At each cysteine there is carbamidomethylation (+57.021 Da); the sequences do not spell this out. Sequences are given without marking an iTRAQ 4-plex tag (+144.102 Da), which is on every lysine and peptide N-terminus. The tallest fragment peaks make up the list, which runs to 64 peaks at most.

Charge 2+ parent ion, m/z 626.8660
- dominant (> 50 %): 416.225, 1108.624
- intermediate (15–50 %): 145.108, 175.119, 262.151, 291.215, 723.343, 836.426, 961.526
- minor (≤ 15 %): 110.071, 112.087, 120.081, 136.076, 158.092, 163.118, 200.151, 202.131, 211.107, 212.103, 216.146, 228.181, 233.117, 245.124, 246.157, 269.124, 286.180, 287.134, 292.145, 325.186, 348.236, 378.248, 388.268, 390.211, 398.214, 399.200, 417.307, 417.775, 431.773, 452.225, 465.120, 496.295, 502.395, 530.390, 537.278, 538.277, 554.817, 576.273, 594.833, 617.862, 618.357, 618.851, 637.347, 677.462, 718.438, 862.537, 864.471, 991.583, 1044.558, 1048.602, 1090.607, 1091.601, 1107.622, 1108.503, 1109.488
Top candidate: KLFGQESR
P(correct): 99%
Formula: C50[13C]6H93N15[15N]2O15
Calculated mass: 1251.7179 Da
Explained intensity: 37%
Bond coverage: 6 of 7
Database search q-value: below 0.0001
Observed mass: 1251.717 Da
Interpreted peaks:
- 175.12: y_1
- 262.15: y_2
- 836.43: y_7
- 145.11: tag ion
- 723.34: y_6
- 158.09: y_1-NH3
- 862.54: b_5
- 991.58: b_6
- 417.31: b_1
- 576.27: y_5
- 431.77: b_5^2+
- 496.30: b_6^2+
- 618.36: p-NH3^2+
- 245.12: y_2-NH3
- 677.46: b_3
- 112.09: imm. R-NH3
- 530.39: b_2
- 617.86: p-H2O^2+
- 120.08: imm. F
- 502.40: a_2

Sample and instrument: The sample derives from Mus musculus. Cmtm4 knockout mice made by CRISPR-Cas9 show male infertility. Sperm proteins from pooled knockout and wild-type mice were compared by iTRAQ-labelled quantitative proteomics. Sample conditions: material: sperm; itraq mix: Cmtm4 knockout and wild type. Enzyme used for proteolysis: trypsin. Mass spectrometer: Q Exactive.